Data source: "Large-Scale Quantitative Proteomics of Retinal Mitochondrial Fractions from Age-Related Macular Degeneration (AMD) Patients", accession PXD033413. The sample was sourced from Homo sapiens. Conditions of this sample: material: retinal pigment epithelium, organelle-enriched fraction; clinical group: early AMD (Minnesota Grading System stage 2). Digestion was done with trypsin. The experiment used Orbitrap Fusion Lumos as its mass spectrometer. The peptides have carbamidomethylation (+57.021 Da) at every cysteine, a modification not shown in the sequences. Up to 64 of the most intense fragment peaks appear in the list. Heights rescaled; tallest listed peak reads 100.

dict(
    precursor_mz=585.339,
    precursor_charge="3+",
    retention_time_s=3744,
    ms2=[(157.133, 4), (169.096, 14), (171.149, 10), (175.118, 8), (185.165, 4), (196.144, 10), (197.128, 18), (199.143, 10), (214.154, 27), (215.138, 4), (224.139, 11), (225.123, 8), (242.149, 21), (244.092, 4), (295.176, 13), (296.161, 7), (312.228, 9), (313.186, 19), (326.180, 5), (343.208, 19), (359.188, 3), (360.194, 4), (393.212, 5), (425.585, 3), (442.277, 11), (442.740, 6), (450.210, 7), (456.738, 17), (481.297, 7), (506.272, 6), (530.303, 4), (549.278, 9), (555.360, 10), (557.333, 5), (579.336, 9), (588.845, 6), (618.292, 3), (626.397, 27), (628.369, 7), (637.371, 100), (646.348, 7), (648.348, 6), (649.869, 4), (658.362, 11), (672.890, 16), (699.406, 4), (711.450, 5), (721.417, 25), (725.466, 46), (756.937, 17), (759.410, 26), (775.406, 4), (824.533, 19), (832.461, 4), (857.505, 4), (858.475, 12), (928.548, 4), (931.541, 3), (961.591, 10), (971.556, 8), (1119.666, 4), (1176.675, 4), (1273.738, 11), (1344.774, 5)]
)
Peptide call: QLAPAPGGTHVVALVPAR - 99%
Theoretical neutral mass: 1752.9999 Da
Intensity explained: 75%
Protein's organism: Homo sapiens
Measured neutral mass: 1752.995 Da
Marked peaks: AP internal (169.10), y1 (175.12), VP internal (197.13), a2 (214.15), b2-H2O (224.14), b2-NH3 (225.12), b2 (242.15), b3-H2O (295.18), b3-NH3 (296.16), b3 (313.19), y3-NH3 (326.18), y3 (343.21), b4-NH3 (393.21), y4 (442.28), PGGTH internal (450.21), b10-H2O²⁺ (456.74), y9²⁺ (481.30), b11-H2O²⁺ (506.27), PGGTHV internal (549.28), y5 (555.36), precursor-H2O³⁺ (579.34), y12²⁺ (588.85), y6 (626.40), y13-H2O²⁺ (628.37), y13²⁺ (637.37), y14²⁺ (672.89), y15²⁺ (721.42), y7 (725.47), y16²⁺ (756.94), b9-H2O (775.41), y8 (824.53), y9 (961.59), y11 (1119.67), y12 (1176.68), y13 (1273.74), y14 (1344.77)
Probable co-eluting peptide: VVLVTGAGAGLGR, 2+, precursor 585.35. Ions: b2 (199.14), b3 (312.23), y6 (530.30), y8 (658.36), y9 (759.41), y10 (858.48), y11 (971.56)